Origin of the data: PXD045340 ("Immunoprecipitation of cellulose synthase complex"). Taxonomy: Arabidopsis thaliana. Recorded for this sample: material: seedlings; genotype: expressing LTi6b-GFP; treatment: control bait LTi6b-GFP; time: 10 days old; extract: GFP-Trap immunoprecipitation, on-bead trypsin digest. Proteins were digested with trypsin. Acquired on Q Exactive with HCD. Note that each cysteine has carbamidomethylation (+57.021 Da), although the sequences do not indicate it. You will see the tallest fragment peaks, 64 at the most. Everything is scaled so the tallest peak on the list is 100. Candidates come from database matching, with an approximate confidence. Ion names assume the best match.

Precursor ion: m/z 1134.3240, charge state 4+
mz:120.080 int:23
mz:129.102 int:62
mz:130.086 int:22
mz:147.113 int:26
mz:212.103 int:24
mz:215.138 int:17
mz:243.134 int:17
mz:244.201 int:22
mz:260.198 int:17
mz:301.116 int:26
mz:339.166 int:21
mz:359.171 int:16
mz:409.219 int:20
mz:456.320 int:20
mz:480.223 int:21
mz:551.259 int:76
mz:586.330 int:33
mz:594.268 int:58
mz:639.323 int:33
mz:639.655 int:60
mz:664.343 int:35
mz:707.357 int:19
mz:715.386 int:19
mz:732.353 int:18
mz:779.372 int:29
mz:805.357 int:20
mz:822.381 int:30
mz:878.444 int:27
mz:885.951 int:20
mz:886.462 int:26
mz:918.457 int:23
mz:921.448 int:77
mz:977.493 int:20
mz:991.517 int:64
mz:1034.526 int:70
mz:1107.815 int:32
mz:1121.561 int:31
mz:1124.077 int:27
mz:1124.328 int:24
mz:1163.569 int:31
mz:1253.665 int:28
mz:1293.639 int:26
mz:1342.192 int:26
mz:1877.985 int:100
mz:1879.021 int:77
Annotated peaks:
- y1 +K, 147.11
- y2 +I, 260.20
- y8, 977.49
- y24++, 1342.19
- b4, 480.22
- b5 +N, 594.27
- b6 +I, 707.36
- b7 +D, 822.38
- b8 +V, 921.45
- b9 +L, 1034.53
- b10 +E, 1163.57
- b13++ +GNE, 732.35
- y1-NH3, 130.09
- y4-CH4SO, 456.32
- b7-NH3, 805.36
- a1, 129.10
- internal EGN, 301.12
- internal PNF, 359.17
- imm F, 120.08
Call: (+43.01)-LGEHNIDVLEGNEQFINAAKIITHPNFNGNTLDNDIM(+15.99)LIK
Confidence: 35%